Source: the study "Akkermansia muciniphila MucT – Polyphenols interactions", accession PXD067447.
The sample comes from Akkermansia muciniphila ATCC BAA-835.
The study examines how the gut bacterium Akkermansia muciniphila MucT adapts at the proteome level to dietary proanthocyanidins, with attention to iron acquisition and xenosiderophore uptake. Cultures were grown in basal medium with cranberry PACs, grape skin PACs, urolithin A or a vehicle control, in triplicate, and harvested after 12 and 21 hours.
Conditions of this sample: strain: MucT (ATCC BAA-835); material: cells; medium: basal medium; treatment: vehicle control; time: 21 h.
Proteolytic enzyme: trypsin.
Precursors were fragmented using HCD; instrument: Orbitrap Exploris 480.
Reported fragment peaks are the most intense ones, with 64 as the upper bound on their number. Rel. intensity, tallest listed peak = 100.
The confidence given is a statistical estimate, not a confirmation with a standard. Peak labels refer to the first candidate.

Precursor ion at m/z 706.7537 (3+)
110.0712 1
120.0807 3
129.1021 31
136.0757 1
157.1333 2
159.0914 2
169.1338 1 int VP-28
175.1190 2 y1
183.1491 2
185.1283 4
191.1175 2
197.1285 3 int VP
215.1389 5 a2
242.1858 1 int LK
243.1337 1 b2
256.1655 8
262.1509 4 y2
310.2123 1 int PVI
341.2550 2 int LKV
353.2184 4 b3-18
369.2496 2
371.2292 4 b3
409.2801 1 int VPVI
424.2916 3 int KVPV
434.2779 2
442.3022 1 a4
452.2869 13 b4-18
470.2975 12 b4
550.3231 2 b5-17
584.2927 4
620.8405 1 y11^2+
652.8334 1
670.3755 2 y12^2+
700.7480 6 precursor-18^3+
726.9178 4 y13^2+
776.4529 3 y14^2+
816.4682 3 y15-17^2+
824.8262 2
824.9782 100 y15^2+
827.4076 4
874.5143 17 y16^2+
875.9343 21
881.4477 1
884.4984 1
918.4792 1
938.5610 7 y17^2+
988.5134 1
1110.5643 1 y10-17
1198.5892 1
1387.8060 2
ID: ELKVPVIVLAQLNRGPESR
How sure: secure, 99%
Mods: none
Elemental formula: C94H164N28O27
Theoretical neutral mass: 2117.2321 Da
Error: +3.4 ppm
Share of listed intensity explained: 67%
Backbone bonds with an ion: 9 of 18
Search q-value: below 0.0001
Protein: Replicative DNA helicase (Amuc_0427, B2UNF3)
Protein's organism: Akkermansia muciniphila
Probable second peptide in the scan: ALALPPGMAVCTLSQKAYER (3+), giving 185.1283 = b2, 256.1655 = b3, 369.2496 = b4, 881.4477 = y7, 1198.5892 = y10